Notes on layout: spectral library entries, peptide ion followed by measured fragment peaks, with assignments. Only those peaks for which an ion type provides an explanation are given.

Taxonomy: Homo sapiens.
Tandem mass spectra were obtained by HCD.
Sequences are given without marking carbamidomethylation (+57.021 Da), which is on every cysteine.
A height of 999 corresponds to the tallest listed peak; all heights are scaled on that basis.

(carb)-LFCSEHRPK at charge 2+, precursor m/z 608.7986
120.08 500 immonium F
129.10 579 a1
130.09 32 y1-NH3
133.04 219 immonium C(cam)
147.11 83 y1
157.10 281 b1
226.16 50 y2-H2O
244.17 240 y2
280.11 48 internal FC-CO
294.17 45 internal HR
304.17 167 b2
308.11 83 internal FC
377.20 63 y6^2
400.27 228 y3
448.21 68 y7-H2O^2
448.71 70 y7-NH3^2
457.22 480 y7^2
510.24 63 internal SEHR
521.75 56 y8-H2O^2
522.24 54 y8-NH3^2
530.75 586 y8^2
537.33 439 y4
600.29 221 precursor-NH3^2
666.37 237 y5
735.39 52 y6-H2O
736.37 64 y6-NH3
753.40 875 y6
895.42 43 y7-H2O
896.41 101 y7-NH3
913.43 999 y7
956.40 29 b7-NH3
973.43 69 b7
1043.48 41 y8-NH3
1060.50 412 y8
Certainty: firm, 99%

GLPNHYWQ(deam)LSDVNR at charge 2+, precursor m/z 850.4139
110.07 343 immonium H
136.08 36 immonium Y
175.12 379 y1
201.12 77 internal LS
212.10 78 internal PN
243.13 47 internal Q(deam)L
289.16 47 y2
301.13 189 internal HY
349.16 108 internal PNH
388.23 513 y3
503.27 166 y4
512.23 111 internal PNHY
519.27 52 b5
590.29 217 y5
659.82 53 y10^2
660.32 61 y10^2+i
682.32 70 b6
703.37 305 y6
756.85 171 y12-NH3^2
765.36 75 y12^2
832.42 303 y7
1018.50 999 y8
1181.56 421 y9
1318.63 75 y10
Certainty: firm, 99%